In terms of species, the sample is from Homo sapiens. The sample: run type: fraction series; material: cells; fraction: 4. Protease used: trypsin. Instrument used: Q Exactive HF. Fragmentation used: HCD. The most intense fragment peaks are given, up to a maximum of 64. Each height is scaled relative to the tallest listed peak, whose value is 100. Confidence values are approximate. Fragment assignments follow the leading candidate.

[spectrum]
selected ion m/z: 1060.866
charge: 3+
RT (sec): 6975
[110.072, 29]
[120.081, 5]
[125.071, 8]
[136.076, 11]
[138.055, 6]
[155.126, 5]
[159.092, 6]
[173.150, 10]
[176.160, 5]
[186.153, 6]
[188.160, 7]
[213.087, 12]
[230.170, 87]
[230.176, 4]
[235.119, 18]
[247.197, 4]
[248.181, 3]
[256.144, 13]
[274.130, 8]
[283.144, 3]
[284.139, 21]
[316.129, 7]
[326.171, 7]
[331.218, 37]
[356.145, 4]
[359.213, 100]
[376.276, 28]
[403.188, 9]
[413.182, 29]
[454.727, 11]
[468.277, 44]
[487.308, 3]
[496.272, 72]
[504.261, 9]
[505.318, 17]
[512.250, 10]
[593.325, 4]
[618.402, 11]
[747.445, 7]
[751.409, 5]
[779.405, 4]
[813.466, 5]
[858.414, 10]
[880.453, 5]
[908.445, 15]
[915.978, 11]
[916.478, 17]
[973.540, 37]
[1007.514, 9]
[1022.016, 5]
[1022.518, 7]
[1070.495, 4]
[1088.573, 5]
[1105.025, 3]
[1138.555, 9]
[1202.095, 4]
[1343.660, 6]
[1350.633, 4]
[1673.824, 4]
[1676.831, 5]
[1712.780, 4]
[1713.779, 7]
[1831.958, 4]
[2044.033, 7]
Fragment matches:
- y_1 +K(tmt), 376.28
- y_2 +E, 505.32
- y_3 +I, 618.40
- y_4 +E, 747.45
- y_6 +PE, 973.54
- y_7 +D, 1088.57
- y_12(2+), 915.98
- y_14(2+) +PD, 1022.02
- b_1 +(tmt)-E, 359.21
- b_2 +H, 496.27
- b_3 +P, 593.33
- b_4 +W, 779.41
- b_5 +E, 908.45
- b_5(2+), 454.73
- b_6 +V, 1007.51
- b_6(2+), 504.26
- b_7 +M, 1138.56
- b_9 +PD, 1350.63
- y_2-H2O, 487.31
- a_1, 331.22
- a_2, 468.28
- a_4, 751.41
- a_5, 880.45
- internal PD, 213.09
- internal HP, 235.12
- internal PW-CO, 256.14
- internal PW, 284.14
- internal WE, 316.13
- internal PDL, 326.17
- internal PEE, 356.15
- internal PWE, 413.18
- internal PWEV, 512.25
- immonium H, 110.07
- immonium F, 120.08
- immonium Y, 136.08
- immonium W, 159.09
- cleaved tag, 230.17
- y_12(2+) 13C, 916.48
- y_14(2+) 13C, 1022.52
Sequences that fit:
1. (tmt)-EHPWEVMPDLYFYRDPEEIEK(tmt) [99%]
Theoretical neutral mass: 3179.5680 Da
Explained intensity: 84%
Backbone bonds with an ion: 14 of 20
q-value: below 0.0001
Order not shown by the fragments: P8-D9, L10-R14, P16-E17